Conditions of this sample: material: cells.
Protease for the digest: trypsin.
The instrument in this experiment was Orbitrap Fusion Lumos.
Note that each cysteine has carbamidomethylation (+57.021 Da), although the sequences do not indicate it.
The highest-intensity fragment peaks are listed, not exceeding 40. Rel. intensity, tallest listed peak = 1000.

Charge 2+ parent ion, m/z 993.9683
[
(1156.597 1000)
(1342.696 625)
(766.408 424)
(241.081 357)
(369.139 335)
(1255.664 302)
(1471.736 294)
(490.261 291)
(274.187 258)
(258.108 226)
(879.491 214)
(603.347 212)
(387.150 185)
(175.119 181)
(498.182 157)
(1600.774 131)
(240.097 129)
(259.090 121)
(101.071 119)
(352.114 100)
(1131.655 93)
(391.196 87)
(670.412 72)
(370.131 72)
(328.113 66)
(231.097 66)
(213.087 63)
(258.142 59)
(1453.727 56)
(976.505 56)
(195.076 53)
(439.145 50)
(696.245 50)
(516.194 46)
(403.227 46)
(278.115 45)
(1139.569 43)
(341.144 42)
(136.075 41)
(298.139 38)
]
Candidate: EEQEESVYNLYISEVR
Match probability: 99%
Mods: none; Molecular formula: C86H131N21O33; Error: +0.1 ppm; Bond coverage: 13 of 15; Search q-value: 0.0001; Observed mass: 1985.922 Da; Residues whose order the peaks leave open: Y8-N9
Fragment annotation: y1 +R = 175.12, y2 +V = 274.19, y3 +E = 403.23, y4 +S = 490.26, y5 +I = 603.35, y6 +Y = 766.41, y7 +L = 879.49, y9 +YN = 1156.60, y10 +V = 1255.66, y11 +S = 1342.70, y12 +E = 1471.74, y13 +E = 1600.77, b2 +EE = 259.09, b3 +Q = 387.15, b4 +E = 516.19, y8-17 = 976.51, y9-17 = 1139.57, y12-18 = 1453.73, b2-18 = 241.08, b3-18 = 369.14, b4-18 = 498.18, a2 = 231.10, internal EQ-18 = 240.10, internal EQ = 258.11, internal YN = 278.12, internal YNL = 391.20, immonium Q = 101.07, immonium Y = 136.08